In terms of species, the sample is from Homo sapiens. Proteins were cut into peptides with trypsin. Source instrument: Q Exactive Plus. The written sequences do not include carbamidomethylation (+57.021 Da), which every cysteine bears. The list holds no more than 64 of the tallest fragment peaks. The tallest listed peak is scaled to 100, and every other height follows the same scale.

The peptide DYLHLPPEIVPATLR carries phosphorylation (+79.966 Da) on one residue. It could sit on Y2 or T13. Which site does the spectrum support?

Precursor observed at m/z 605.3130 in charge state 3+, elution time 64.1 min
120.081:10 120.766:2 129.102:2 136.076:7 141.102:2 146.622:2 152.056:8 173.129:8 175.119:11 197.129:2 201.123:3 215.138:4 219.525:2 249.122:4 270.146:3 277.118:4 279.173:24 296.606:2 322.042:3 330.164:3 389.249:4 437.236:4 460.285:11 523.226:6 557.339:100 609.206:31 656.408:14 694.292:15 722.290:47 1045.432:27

ion(s): y5 at 557.339, b4 at 609.206 and b5 at 722.290 | fits: Y2 | does not fit: T13. Position of the modification: Y2. Written out: DY(ph)LHLPPEIVPATLR.

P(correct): 0.99
Fragment assignments: y5 at 557.339; b5 at 722.290; b4 at 609.206; b8 at 1045.432; y5 2+ at 279.173; a5 at 694.292; y6 at 656.408; y1 at 175.119; y4 at 460.285; immonium Y at 136.076; b8 2+ at 523.226; int(TL) at 215.138; int(LPPE) at 437.236; y3 at 389.249; int(PAT) at 270.146; int(VP) at 197.129